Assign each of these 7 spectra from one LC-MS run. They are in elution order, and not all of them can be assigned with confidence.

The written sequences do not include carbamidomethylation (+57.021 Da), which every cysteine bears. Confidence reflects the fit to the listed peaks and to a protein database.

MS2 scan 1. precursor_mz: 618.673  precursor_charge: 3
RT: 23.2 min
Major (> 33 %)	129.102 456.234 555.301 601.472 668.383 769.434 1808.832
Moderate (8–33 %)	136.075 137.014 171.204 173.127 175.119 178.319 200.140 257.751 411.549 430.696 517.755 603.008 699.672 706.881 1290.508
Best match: AKIEKEGTDLTIVGHSR
Est. probability: 90%
Theoretical neutral mass: 1853.0007 Da
Annotated peaks:
ion	m/z
y5	555.301
y4	456.234
y7	769.434
y6	668.383
b2	200.140
y13(2+)	706.881
y1	175.119

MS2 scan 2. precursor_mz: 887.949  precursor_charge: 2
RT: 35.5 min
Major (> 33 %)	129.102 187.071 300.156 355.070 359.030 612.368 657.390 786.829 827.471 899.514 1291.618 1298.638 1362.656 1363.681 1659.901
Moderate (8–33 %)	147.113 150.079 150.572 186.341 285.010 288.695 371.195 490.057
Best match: DALLAAEEASM[Oxidation]PSKPTK
Est. probability: 90%
Theoretical neutral mass: 1773.8819 Da
Annotated peaks:
ion	m/z
b3	300.156
y13	1362.656
y6	657.390
y12	1291.618
y1-H2O	129.102
b2	187.071
y1	147.113

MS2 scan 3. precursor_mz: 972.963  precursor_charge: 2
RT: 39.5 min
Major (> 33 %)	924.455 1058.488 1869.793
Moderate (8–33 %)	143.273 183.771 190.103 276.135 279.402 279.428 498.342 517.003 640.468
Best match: FQQNQIQGTGGFSYNQK
Est. probability: 60%
Annotated peaks:
ion	m/z
y10	1058.488
b2	276.135

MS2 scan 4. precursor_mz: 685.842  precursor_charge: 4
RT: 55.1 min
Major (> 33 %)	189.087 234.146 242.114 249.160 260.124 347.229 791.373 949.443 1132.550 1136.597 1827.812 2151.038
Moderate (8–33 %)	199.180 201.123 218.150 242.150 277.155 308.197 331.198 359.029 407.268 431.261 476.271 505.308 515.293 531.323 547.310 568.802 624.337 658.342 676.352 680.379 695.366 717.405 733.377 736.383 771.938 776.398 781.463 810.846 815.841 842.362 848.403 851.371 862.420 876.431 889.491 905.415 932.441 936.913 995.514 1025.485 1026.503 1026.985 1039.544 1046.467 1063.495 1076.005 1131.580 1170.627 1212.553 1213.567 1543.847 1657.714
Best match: SIYLLTGETDKVAHGCYVSDEAIAK
Est. probability: 90%
Theoretical neutral mass: 2739.3425 Da
Annotated peaks:
ion	m/z
y20	2151.038
y21(2+)	1132.550
b2	201.123
y7	733.377
y11 13C	1213.567
y11	1212.553
y2	218.150
y9	995.514
y20(2+)	1076.005
y5	531.323
y19(2+)	1025.485
y17(2+)	932.441

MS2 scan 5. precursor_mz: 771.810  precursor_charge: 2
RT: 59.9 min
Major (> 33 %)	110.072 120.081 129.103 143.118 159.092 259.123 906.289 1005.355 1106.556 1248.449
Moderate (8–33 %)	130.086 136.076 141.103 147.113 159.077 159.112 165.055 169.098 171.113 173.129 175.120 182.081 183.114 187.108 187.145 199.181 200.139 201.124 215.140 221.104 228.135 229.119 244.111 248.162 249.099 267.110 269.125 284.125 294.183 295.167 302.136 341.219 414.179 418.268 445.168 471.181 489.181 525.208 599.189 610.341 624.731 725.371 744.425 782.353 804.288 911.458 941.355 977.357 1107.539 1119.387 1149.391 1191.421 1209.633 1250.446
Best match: FCHGCEDVWGIY
Est. probability: 99%
Theoretical neutral mass: 1541.6068 Da
Annotated peaks:
ion	m/z
b10	1248.449
b8	1005.355
imm(F)	120.081
imm(W)	159.092
b7	906.289
imm(H)	110.072
imm(Y)	136.076
y1	182.081
b10(2+)	624.731
a8	977.357
b3	445.168
y2	295.167
b9	1191.421

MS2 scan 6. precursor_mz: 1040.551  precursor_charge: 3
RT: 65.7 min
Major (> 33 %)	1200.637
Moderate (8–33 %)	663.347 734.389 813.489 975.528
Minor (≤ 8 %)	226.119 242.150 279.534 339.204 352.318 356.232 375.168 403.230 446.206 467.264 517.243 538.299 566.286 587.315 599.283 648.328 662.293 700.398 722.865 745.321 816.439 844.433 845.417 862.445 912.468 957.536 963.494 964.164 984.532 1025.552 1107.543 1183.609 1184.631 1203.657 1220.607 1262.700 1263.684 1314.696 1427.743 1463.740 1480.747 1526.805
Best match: NKSGSLIITSSM[Oxidation]SGTIVNIPQLQAPYNAAK
Est. probability: 90%
Theoretical neutral mass: 3118.6332 Da
Annotated peaks:
ion	m/z
y11	1200.637
y6	663.347
y7	734.389
y9	975.528
b8	813.489
b7	700.398
y11-NH3	1183.609
y8	862.445
b2-NH3	226.119
internal PQLQA	538.299
y8-NH3	845.417
b15	1480.747
b23-H2O(2+)	1184.631
y25-H2O(2+)	1314.696
b6	587.315
b10-NH3	984.532
internal PYNAA	517.243
internal IPQ	339.204
y4	403.230
internal PYN	375.168
internal PQLQ	467.264
y5	566.286
internal APYN	446.206
internal QL	242.150

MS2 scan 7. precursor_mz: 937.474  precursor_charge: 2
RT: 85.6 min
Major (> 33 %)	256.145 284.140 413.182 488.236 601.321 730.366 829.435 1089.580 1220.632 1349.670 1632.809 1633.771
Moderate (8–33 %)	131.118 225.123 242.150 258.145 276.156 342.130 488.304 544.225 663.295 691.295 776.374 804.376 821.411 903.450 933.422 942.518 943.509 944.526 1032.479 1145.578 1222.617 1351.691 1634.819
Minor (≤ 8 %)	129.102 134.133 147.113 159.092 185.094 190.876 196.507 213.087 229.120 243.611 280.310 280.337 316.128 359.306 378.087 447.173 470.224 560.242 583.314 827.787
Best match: IQPWEMFLVELPDEK
Est. probability: 99%
Theoretical neutral mass: 1872.9332 Da
Annotated peaks:
ion	m/z
y4	488.236
internal PWE	413.182
internal PW	284.140
y7	829.435
y6	730.366
y5	601.321
y9	1089.580
y11	1349.670
y13	1632.809
internal PW-CO	256.145
y10	1220.632
internal PWEMFL	804.376
b2	242.150
y8	942.518
internal PWEMF	691.295
y2	276.156
internal PWEM	544.225
internal PDE	342.130
y2-H2O	258.145
b2-NH3	225.123
internal WEM	447.173
y5-H2O	583.314
internal WE	316.128
imm(W)	159.092
y4-H2O	470.224
internal VE	229.120
y1	147.113
internal PD	213.087
y1-H2O	129.102
internal PD-CO	185.094

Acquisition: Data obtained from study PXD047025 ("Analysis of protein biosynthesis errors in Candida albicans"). The sample was prepared from Candida albicans. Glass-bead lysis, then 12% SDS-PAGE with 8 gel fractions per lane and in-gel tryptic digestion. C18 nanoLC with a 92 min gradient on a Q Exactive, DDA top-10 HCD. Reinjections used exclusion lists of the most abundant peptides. Experimental condition: strain: T0; genotype: wild type; material: cells; medium: YPD; time: exponential phase (OD 1.0-1.5). Digested with trypsin. Instrument of acquisition: Q Exactive.